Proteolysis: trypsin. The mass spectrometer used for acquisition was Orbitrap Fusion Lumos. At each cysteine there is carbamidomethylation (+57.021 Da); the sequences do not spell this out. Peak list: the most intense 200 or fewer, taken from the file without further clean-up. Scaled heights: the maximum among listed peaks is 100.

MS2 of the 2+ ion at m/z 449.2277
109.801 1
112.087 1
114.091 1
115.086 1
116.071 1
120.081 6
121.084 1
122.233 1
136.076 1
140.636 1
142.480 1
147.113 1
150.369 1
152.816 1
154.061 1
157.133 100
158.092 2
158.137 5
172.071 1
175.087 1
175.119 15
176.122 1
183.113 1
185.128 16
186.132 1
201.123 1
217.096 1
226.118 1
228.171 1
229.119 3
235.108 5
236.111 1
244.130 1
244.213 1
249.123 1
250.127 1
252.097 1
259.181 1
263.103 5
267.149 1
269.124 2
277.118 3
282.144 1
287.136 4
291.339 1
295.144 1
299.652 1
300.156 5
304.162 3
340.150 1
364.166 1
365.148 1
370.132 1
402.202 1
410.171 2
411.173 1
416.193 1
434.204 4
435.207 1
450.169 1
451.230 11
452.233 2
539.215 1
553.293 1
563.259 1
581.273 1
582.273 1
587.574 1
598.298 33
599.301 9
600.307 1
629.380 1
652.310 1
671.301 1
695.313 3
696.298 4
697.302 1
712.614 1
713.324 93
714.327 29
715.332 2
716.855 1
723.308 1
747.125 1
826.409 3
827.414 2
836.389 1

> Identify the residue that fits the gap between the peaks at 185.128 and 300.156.
gap=115.028; residue=aspartate (D); residue mass=115.027

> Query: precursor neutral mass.
896.441 Da, the result of (m/z minus 1.00728) times 2.

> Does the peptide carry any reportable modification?
The answer is no.

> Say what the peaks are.
y1 (175.119), y2 (304.162), y3 (451.230), y4 (598.298), y4^2+ (299.652), y5 (713.324), y6 (826.409), b2 (185.128), b3 (300.156), y1-NH3 (158.092), y2-NH3 (287.136), y3-NH3 (434.204), y4-NH3 (581.273), y5-H2O (695.313), y5-NH3 (696.298), b3-H2O (282.144), a2 (157.133), int(ID-CO) (201.123), int(ID) (229.119), int(DF-CO) (235.108), int(FE-CO) (249.123), int(DF) (263.103), int(FF-CO) (267.149), int(FE) (277.118), int(FF) (295.144), int(DFF) (410.171), int(DFFE) (539.215), immonium R-NH3 (112.087), immonium F (120.081), immonium F M+1 (121.084), a2 M+1 (158.137), y1 M+1 (176.122), b2 M+1 (186.132), int(DF-CO) M+1 (236.111), int(FE-CO) M+1 (250.127), int(DFF) M+1 (411.173), y3-NH3 M+1 (435.207), y3 M+1 (452.233), y4-NH3 M+1 (582.273), y4 M+1 (599.301), y4 M+2 (600.307), y5-NH3 M+1 (697.302), y5 M+1 (714.327), y5 M+2 (715.332), y6 M+1 (827.414)

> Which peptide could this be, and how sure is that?
* AIDFFER (very high, 99%)